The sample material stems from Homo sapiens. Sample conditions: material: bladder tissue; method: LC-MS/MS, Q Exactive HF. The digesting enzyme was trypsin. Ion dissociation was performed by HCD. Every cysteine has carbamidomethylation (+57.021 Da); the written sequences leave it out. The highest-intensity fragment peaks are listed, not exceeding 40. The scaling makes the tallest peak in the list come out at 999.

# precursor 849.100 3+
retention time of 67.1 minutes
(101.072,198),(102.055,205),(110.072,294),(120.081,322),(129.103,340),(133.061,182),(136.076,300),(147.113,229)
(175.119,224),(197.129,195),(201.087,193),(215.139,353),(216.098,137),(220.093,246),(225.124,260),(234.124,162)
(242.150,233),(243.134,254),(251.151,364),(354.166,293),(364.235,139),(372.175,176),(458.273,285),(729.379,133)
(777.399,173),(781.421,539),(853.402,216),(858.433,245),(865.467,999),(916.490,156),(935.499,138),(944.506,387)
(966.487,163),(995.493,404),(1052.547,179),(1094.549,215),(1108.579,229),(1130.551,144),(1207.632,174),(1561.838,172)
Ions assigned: y1 175.12, y4 458.27, y8 858.43, y9 995.49, y10 1108.58, y15 1561.84, y15 2+ 781.42, y17 2+ 865.47, y19 2+ 944.51, b2 243.13, b3 372.18, y19-H2O 2+ 935.50, b2-H2O 225.12, b3-H2O 354.17, a1 102.06, a2 215.14, int. EA 201.09, int. SQ 216.10, int. LH 251.15, int. LLH 364.24, immonium Q 101.07, immonium H 110.07
ID: ELEASQGTPAPTAALLHADVDVSPR
Estimated confidence: 90%
Alternatives: none found
Modifications: none | Formula: C109H177N31O39 | Monoisotopic mass: 2544.2820 Da | Backbone bonds with an ion: 10 of 24 | Observed mass: 2544.278 Da